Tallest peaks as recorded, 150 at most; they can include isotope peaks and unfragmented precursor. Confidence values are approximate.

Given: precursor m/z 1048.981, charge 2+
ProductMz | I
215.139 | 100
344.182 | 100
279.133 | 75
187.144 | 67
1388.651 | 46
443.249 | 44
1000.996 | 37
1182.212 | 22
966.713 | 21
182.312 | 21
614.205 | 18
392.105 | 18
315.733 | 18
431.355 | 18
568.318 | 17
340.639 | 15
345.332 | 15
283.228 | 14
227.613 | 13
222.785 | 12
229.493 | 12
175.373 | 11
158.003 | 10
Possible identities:
- LTIDDVTPADEADYSFVPE (55%)
- something else (45%)
Observed mass: 2095.947 Da
Ions assigned: 215.14 [b2] | 344.18 [y3] | 187.14 [a2] | 443.25 [b4]

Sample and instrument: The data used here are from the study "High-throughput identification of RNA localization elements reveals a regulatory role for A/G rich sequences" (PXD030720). In terms of species, the sample is from Mus musculus. Digestion: trypsin. Recorded on Q Exactive HF. Multiply charged fragments may be listed at their singly charged m/z, since the data were charge-deconvoluted.